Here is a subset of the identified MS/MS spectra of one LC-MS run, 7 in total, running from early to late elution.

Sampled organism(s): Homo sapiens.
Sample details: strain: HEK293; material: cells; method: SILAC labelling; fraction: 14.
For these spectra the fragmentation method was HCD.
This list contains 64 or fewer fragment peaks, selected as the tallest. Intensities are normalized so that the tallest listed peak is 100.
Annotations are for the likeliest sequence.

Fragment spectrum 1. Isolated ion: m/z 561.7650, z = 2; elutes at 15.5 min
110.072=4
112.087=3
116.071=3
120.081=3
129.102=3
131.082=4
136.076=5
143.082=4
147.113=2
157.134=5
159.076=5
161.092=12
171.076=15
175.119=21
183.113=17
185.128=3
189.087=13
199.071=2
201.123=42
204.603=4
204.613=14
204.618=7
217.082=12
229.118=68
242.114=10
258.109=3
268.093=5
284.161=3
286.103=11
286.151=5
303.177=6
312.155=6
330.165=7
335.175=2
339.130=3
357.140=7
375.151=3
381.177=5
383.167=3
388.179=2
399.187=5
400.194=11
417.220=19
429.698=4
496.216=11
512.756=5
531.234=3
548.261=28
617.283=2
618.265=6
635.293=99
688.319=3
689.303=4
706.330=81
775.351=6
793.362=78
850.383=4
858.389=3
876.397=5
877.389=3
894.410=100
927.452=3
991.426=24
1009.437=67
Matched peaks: y1+ +R (175.119); y2+ +Q (303.177); y3+ +N (417.220); y4+ +M (548.261); y5+ +S (635.293); y6+ +A (706.330); y7+ +S (793.362); y8+ +T (894.410); y9+ +D (1009.437); b2+ +ID (229.118); b3+ +T (330.165); y2-NH3+ (286.151); y3-NH3+ (400.194); y4-NH3+ (531.234); y5-H2O+ (617.283); y5-NH3+ (618.265); y6-H2O+ (688.319); y6-NH3+ (689.303); y7-H2O+ (775.351); y7-H2O++ (388.179); y8-H2O+ (876.397); y8-NH3+ (877.389); y9-H2O+ (991.426); y9-H2O++ (496.216); b3-H2O+ (312.155); b4-H2O+ (399.187); a2+ (201.123); internal SA-CO (131.082); internal SA (159.076); internal TS-CO (161.092); internal TS-H2O (171.076); internal TS (189.087); internal DT-H2O (199.071); internal DT (217.082); internal DTSA (375.151); imm. R-NH3 (112.087)
Putative IDs: {"IDTSASMNQR": "99%"}
Modified residues: none | Molecular formula: C43H75N15O18S

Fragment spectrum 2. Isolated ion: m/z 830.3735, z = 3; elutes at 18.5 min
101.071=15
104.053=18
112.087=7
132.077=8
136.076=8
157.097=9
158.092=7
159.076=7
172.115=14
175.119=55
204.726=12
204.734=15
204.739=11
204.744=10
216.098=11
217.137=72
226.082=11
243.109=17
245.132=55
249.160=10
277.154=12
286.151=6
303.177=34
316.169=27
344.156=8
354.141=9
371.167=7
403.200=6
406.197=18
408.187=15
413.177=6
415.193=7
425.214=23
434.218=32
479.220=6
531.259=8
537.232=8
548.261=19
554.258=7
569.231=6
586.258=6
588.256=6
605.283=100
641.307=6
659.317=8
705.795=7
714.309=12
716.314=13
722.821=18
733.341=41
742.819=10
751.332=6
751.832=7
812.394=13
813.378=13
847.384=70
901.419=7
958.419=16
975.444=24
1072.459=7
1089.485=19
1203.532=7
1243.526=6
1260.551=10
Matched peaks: y1+ +R (175.119); y2+ +Q (303.177); y3+ +M (434.218); y4+ +N (548.261); y5+ +G (605.283); y6+ +Q (733.341); y7+ +N (847.384); y8+ +Q (975.444); y9+ +N (1089.485); y10+ +N (1203.532); y11+ +G (1260.551); y13++ +PS (722.821); y14++ +G (751.332); b2+ +ML (245.132); b3+ +A (316.169); b4+ +S (403.200); b5+ +Q (531.259); b6+ +Q (659.317); b8+ +NQ (901.419); y1-NH3+ (158.092); y2-NH3+ (286.151); y5-NH3+ (588.256); y6-NH3+ (716.314); y8-NH3+ (958.419); y9-NH3+ (1072.459); y11-NH3+ (1243.526); y13-NH3++ (714.309); y14-NH3++ (742.819); b6-H2O+ (641.307); a2+ (217.137); internal AS (159.076); internal SQ (216.098); internal QN (243.109); internal SQQ (344.156); internal QQN (371.167); internal ASQQ (415.193); imm. Q (101.071); imm. M (104.053); imm. R-NH3 (112.087); y14++ isotope (751.832)
Putative IDs: {"MLASQQNQSGPSGNNQNQGNMQR": "99%"}
Modified residues: none | Molecular formula: C95H157N37O38S2

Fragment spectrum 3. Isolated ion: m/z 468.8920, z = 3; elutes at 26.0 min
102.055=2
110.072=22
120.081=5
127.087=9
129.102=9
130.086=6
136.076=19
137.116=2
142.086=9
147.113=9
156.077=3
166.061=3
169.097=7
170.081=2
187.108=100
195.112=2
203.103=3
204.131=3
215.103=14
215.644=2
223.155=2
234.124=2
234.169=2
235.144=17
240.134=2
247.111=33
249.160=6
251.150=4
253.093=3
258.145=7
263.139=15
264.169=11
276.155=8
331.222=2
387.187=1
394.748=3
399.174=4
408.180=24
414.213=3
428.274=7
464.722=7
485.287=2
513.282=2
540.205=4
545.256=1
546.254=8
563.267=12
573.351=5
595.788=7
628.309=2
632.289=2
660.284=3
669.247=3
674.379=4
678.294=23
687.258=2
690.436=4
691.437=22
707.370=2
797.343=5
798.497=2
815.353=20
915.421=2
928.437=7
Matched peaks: y1+ +K (147.113); y2+ +E (276.155); y3++ +E (203.103); y5+ +GT (563.267); y6+ +N(+0.98) (678.294); y7+ +H (815.353); y7++ (408.180); y8+ +I (928.437); y8++ (464.722); y9++ +Y (546.254); y10++ +V (595.788); b2+ +DV (215.103); y1-H2O+ (129.102); y1-NH3+ (130.086); y2-H2O+ (258.145); y3-H2O+ (387.187); y5-H2O+ (545.256); y6-H2O+ (660.284); y7-H2O+ (797.343); y7-H2O++ (399.174); a2+ (187.108); internal IH-CO (223.155); internal VY-CO (235.144); internal IH (251.150); internal HN(+0.98) (253.093); internal VY (263.139); internal YIH (414.213); internal VYIH (513.282); imm. E (102.055); imm. H (110.072); imm. Y (136.076)
Putative IDs: {"DVVYIHN(+0.98)GTEEK": "99%"}
Modified residues: deamidation on N7 | Molecular formula: C61H93N15O23

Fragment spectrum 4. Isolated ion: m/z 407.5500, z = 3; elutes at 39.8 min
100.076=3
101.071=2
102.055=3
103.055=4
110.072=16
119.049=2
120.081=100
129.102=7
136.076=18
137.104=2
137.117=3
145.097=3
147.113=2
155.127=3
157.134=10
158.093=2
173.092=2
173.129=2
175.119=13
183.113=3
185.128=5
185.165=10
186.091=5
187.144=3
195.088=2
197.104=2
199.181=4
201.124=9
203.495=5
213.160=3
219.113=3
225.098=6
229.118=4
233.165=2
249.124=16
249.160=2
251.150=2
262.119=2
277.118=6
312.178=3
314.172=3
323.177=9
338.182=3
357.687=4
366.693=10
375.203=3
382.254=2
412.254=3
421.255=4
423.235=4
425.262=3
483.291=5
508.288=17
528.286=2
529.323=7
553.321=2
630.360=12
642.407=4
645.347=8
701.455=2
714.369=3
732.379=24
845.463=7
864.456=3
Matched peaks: y1+ +R (175.119); y3+ +FV (421.255); y4+ +S (508.288); y5+ +H (645.347); y5++ (323.177); y6+ +S (732.379); y6++ (366.693); y7+ +I (845.463); y7++ (423.235); b2+ +FE (277.118); y1-NH3+ (158.093); y5-H2O++ (314.172); y6-H2O+ (714.369); y6-H2O++ (357.687); y9-H2O++ (528.286); a2+ (249.124); internal IS-CO (173.129); internal IS-H2O (183.113); internal VI-CO (185.165); internal SH-CO (197.104); internal IS (201.124); internal VI (213.160); internal SH (225.098); internal EV (229.118); internal ISH (338.182); imm. E (102.055); imm. H (110.072); imm. F (120.081)
Putative IDs: {"FEVISHSFVR": "90%"}
Modified residues: none | Molecular formula: C57H85N15O15

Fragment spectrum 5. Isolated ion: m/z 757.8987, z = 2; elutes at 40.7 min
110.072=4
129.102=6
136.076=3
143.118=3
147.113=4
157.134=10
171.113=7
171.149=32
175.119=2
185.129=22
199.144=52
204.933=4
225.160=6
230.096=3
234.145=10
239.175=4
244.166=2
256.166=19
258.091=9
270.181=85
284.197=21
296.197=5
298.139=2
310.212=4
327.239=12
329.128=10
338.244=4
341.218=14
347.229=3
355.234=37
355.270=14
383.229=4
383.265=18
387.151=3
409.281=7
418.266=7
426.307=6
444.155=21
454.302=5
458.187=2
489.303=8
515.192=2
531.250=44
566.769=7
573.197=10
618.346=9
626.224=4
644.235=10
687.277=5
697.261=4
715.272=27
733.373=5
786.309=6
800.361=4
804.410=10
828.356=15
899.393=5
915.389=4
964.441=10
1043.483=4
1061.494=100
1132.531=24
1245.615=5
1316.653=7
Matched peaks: y1+ +K (147.113); y2+ +S (234.145); y3+ +I (347.229); y4+ +A (418.266); y5+ +A (489.303); y6+ +E (618.346); y7+ +D (733.373); y8+ +A (804.410); y9+ +C(+57.02) (964.441); y10+ +P (1061.494); y10++ (531.250); y11+ +A (1132.531); y11++ (566.769); y12+ +L (1245.615); y13+ +A (1316.653); b2+ +VV (199.144); b3+ +A (270.181); b4+ +L (383.265); b5+ +A (454.302); y1-H2O+ (129.102); y10-H2O+ (1043.483); a2+ (171.149); a4+ (355.270); a5+ (426.307); internal VA-CO (143.118); internal AL-CO (157.134); internal VA (171.113); internal AL (185.129); internal PC(+57.02)-CO (230.096); internal ALA (256.166); internal PC(+57.02) (258.091); internal VAL (284.197); internal APC(+57.02) (329.128); internal VALA (355.234); internal ADEA (387.151); internal PC(+57.02)AD (444.155); internal PC(+57.02)ADE (573.197); internal PC(+57.02)ADEA (644.235)
Putative IDs: {"VVALAPC(+57.02)ADEAAISK": "99%"}
Modified residues: carbamidomethylation on C7 | Molecular formula: C65H111N17O22S

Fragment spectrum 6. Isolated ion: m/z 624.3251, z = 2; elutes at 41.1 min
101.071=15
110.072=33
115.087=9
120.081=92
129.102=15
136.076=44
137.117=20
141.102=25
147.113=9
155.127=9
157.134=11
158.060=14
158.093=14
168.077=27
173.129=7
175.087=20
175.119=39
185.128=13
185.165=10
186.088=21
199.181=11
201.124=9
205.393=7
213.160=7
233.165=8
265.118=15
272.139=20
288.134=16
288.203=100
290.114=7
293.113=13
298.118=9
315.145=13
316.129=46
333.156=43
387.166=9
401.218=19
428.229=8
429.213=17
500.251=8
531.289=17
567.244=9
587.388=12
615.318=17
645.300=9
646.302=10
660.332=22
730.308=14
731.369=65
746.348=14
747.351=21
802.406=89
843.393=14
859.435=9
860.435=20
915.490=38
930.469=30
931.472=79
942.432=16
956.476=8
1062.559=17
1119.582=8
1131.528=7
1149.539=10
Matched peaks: y1+ +R (175.119); y2+ +I (288.203); y4+ +QD (531.289); y5+ +E (660.332); y6+ +A (731.369); y7+ +A (802.406); y8+ +L (915.490); y9+ +F (1062.559); y10+ +G (1119.582); b2+ +QG (186.088); b3+ +F (333.156); b2-H2O+ (168.077); b3-H2O+ (315.145); b3-NH3+ (316.129); b4-H2O+ (428.229); b4-NH3+ (429.213); b5-NH3+ (500.251); b9-H2O+ (942.432); a1+ (101.071); a2+ (158.093); parent-H2O++ (615.318); internal LA-CO (157.134); internal LA (185.128); imm. F (120.081)
Putative IDs: {"QGFLAAEQDIR": "99%"}
Modified residues: none | Molecular formula: C54H86N16O18

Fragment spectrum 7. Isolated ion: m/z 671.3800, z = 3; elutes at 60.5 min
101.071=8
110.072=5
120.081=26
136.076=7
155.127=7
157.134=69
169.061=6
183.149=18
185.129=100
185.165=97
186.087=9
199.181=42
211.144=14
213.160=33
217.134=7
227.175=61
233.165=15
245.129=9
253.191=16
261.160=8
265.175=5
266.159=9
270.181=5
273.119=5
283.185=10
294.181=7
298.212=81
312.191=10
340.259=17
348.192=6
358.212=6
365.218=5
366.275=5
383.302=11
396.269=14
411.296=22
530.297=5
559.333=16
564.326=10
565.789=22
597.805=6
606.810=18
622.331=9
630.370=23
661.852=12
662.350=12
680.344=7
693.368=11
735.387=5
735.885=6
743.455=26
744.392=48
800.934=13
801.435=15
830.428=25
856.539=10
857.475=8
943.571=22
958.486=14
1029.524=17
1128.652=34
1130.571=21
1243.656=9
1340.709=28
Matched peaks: y4+ (564.326); y5+ +E (693.368); y6+ +H (830.428); y7+ +Q (958.486); y8+ +A (1029.524); y9+ +T (1130.571); y9++ (565.789); y10+ +L (1243.656); y10++ (622.331); y11+ +P (1340.709); y12++ +F (744.392); y13++ +L (800.934); y14++ +L (857.475); b2+ +AL (185.129); b3+ +L (298.212); b4+ +L (411.296); y3-NH3++ (217.134); y11-H2O++ (661.852); y11-NH3++ (662.350); y12-H2O++ (735.387); y12-NH3++ (735.885); a2+ (157.134); a4+ (383.302); internal PL-CO (183.149); internal LL-CO (199.181); internal PL (211.144); internal LL (227.175); internal LF-CO (233.165); internal FP (245.129); internal LF (261.160); internal PLT-H2O (294.181); internal PLT (312.191); internal LLL (340.259); internal LFP (358.212); imm. Q (101.071); imm. H (110.072); imm. F (120.081); y13++ isotope (801.435)
Putative IDs: {"ALLLLFPLTAQHENFRK isolated at M+1": "90%"}
Modified residues: none | Molecular formula: C95H151N25O23